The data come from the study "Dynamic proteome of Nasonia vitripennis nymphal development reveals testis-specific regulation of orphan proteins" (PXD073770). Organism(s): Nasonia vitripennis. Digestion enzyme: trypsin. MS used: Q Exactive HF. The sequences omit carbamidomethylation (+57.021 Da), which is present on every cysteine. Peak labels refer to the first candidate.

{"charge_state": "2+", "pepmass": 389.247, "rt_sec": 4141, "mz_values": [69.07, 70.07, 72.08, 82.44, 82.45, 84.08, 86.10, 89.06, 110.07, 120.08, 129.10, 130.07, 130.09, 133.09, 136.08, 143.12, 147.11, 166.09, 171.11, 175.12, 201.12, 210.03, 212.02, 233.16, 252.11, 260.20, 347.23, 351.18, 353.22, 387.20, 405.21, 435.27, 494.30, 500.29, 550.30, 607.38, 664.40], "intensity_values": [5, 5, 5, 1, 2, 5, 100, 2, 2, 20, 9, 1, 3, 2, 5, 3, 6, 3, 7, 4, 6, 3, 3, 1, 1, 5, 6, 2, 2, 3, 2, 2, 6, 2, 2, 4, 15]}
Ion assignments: 147.11 -> y(1), 260.20 -> y(2), 347.23 -> y(3), 494.30 -> y(4), 607.38 -> y(5), 664.40 -> y(6), 171.11 -> b(2), 129.10 -> y(1)-H2O, 130.09 -> y(1)-NH3, 500.29 -> b(5)-H2O, 143.12 -> a(2), 201.12 -> int(SL), 405.21 -> int(GLFS), 84.08 -> imm K-NH3, 86.10 -> imm L/I, 120.08 -> imm F
Call: IGLFSLK (0.99)
PTMs: none; Formula: C38H64N8O9; Theoretical neutral mass: 776.4796 Da; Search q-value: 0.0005; Neutral mass: 776.479 Da